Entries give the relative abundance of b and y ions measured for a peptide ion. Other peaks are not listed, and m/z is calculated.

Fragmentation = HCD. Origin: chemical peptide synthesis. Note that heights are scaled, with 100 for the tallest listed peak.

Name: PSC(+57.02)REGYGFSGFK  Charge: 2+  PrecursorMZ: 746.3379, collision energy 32
<p m="147.113" h="100"/> = y1; <p m="1198.495" h="93"/> = b11; <p m="438.235" h="64"/> = y4; <p m="351.203" h="59"/> = y3; <p m="1345.563" h="55"/> = b12; <p m="294.181" h="52"/> = y2; <p m="1054.441" h="45"/> = b9; <p m="642.325" h="36"/> = y6;
<p m="850.351" h="31"/> = b7; <p m="697.812" h="31"/> = y12++; <p m="907.373" h="30"/> = b8; <p m="599.751" h="27"/> = b11++; <p m="1141.473" h="24"/> = b10; <p m="501.224" h="18"/> = b4; <p m="571.240" h="16"/> = b10++; <p m="1394.616" h="15"/> = y12;
<p m="454.190" h="15"/> = b8++; <p m="991.452" h="14"/> = y9; <p m="862.409" h="13"/> = y8; <p m="654.296" h="12"/> = y11++; <p m="630.266" h="12"/> = b5; <p m="527.724" h="11"/> = b9++; <p m="185.092" h="11"/> = b2

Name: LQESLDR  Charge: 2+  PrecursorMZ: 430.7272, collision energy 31
<p m="619.305" h="100"/> = y5; <p m="175.119" h="37"/> = y1; <p m="490.262" h="32"/> = y4; <p m="242.150" h="27"/> = b2; <p m="747.363" h="24"/> = y6; <p m="290.146" h="11"/> = y2; <p m="403.230" h="6"/> = y3; <p m="371.193" h="3"/> = b3;
<p m="245.635" h="2"/> = y4++

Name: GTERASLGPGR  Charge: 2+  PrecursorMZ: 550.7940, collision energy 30
<p m="407.238" h="100"/> = y8++; <p m="657.368" h="80"/> = y7; <p m="772.395" h="77"/> = b8; <p m="175.119" h="69"/> = y1; <p m="926.469" h="63"/> = b10; <p m="386.215" h="61"/> = y4; <p m="586.331" h="54"/> = y6; <p m="715.373" h="37"/> = b7;
<p m="499.299" h="15"/> = y5; <p m="444.220" h="13"/> = b4; <p m="329.193" h="13"/> = y3; <p m="159.076" h="8"/> = b2

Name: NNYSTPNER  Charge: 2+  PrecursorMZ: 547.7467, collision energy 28
<p m="703.337" h="100"/> = y6; <p m="515.257" h="64"/> = y4; <p m="866.400" h="58"/> = y7; <p m="616.305" h="38"/> = y5; <p m="229.093" h="38"/> = b2; <p m="392.156" h="30"/> = b3; <p m="175.119" h="30"/> = y1

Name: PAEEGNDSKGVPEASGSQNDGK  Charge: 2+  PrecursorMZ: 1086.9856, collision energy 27
<p m="1089.481" h="100"/> = y11; <p m="1084.491" h="74"/> = b11; <p m="985.422" h="29"/> = b10; <p m="1460.698" h="21"/> = y15; <p m="713.274" h="18"/> = b7; <p m="1245.571" h="17"/> = y13; <p m="928.401" h="13"/> = b9; <p m="204.134" h="11"/> = y2;
<p m="863.385" h="10"/> = y9; <p m="873.898" h="10"/> = y18++; <p m="792.348" h="8"/> = y8; <p m="938.419" h="8"/> = y19++; <p m="433.204" h="8"/> = y4; <p m="1310.586" h="7"/> = b13; <p m="1038.459" h="7"/> = y21++; <p m="1002.941" h="6"/> = y20++;
<p m="705.316" h="6"/> = y7

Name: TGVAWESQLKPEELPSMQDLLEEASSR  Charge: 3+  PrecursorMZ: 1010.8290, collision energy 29
<p m="731.846" h="100"/> = y13++; <p m="1462.684" h="85"/> = y13; <p m="1365.631" h="74"/> = y12; <p m="1147.559" h="71"/> = y10; <p m="678.305" h="62"/> = y6; <p m="258.145" h="55"/> = b3; <p m="791.389" h="53"/> = y7; <p m="1019.500" h="50"/> = y9;
<p m="329.182" h="45"/> = b4; <p m="904.473" h="43"/> = y8; <p m="972.479" h="38"/> = b9; <p m="175.119" h="38"/> = y1; <p m="644.304" h="37"/> = b6; <p m="549.263" h="35"/> = y5; <p m="1351.653" h="34"/> = y23++; <p m="515.261" h="30"/> = b5;
<p m="1258.613" h="22"/> = y22++; <p m="965.957" h="22"/> = y17++; <p m="788.388" h="21"/> = y14++; <p m="728.359" h="20"/> = b13++; <p m="859.394" h="20"/> = b8; <p m="349.183" h="20"/> = y3; <p m="420.220" h="19"/> = y4; <p m="833.428" h="15"/> = b15++;
<p m="159.076" h="13"/> = b2

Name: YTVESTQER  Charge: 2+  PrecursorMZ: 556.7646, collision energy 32
<p m="848.411" h="100"/> = y7; <p m="749.342" h="96"/> = y6; <p m="620.300" h="82"/> = y5; <p m="175.119" h="35"/> = y1; <p m="265.118" h="34"/> = b2; <p m="949.458" h="32"/> = y8; <p m="533.268" h="21"/> = y4; <p m="681.309" h="16"/> = b6;
<p m="432.220" h="10"/> = y3; <p m="424.709" h="7"/> = y7++

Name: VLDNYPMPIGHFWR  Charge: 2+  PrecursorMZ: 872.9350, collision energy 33
<p m="1140.577" h="100"/> = y9; <p m="912.484" h="46"/> = y7; <p m="702.346" h="14"/> = b6; <p m="702.347" h="14"/> = y5; <p m="456.746" h="13"/> = y7++; <p m="605.293" h="12"/> = b5; <p m="213.160" h="11"/> = b2; <p m="442.230" h="11"/> = b4;
<p m="1043.523" h="10"/> = b9; <p m="1043.524" h="10"/> = y8; <p m="328.187" h="10"/> = b3; <p m="175.119" h="9"/> = y1; <p m="361.198" h="6"/> = y2; <p m="508.267" h="6"/> = y3; <p m="570.792" h="6"/> = y9++; <p m="645.326" h="5"/> = y4;
<p m="1532.710" h="5"/> = y12; <p m="1303.641" h="4"/> = y10; <p m="1417.683" h="3"/> = y11; <p m="652.324" h="2"/> = y10++; <p m="815.431" h="2"/> = y6

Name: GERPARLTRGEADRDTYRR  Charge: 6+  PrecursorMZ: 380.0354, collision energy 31
<p m="298.169" h="100"/> = y4++; <p m="175.119" h="67"/> = y1; <p m="289.491" h="58"/> = y6+++; <p m="470.580" h="54"/> = b13+++; <p m="355.683" h="40"/> = y5++; <p m="408.558" h="33"/> = b11+++; <p m="413.534" h="30"/> = y10+++; <p m="351.513" h="24"/> = y8+++;
<p m="343.172" h="24"/> = b3; <p m="187.071" h="15"/> = b2; <p m="334.185" h="14"/> = b6++; <p m="432.237" h="13"/> = b12+++; <p m="491.247" h="11"/> = y7++; <p m="247.645" h="10"/> = y3++; <p m="595.331" h="9"/> = y4; <p m="433.733" h="9"/> = y6++;
<p m="346.537" h="8"/> = b9+++; <p m="440.225" h="8"/> = b4; <p m="511.262" h="6"/> = b5; <p m="526.765" h="5"/> = y8++; <p m="536.945" h="5"/> = y13+++; <p m="172.090" h="4"/> = b3++; <p m="394.527" h="3"/> = y9+++; <p m="166.114" h="3"/> = y2++;
<p m="365.544" h="3"/> = b10+++; <p m="327.834" h="1"/> = y7+++

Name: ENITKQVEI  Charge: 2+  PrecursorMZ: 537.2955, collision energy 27
<p m="132.102" h="100"/> = y1; <p m="717.414" h="96"/> = y6; <p m="244.093" h="92"/> = b2; <p m="586.320" h="51"/> = b5; <p m="813.446" h="49"/> = b7; <p m="942.489" h="47"/> = b8; <p m="830.498" h="43"/> = y7; <p m="616.366" h="34"/> = y5;
<p m="714.378" h="28"/> = b6; <p m="357.177" h="25"/> = b3; <p m="261.145" h="24"/> = y2; <p m="458.225" h="10"/> = b4; <p m="471.748" h="8"/> = b8++; <p m="488.271" h="8"/> = y4; <p m="407.227" h="6"/> = b7++; <p m="415.753" h="4"/> = y7++;
<p m="360.213" h="4"/> = y3; <p m="944.541" h="3"/> = y8; <p m="357.693" h="2"/> = b6++; <p m="359.211" h="1"/> = y6++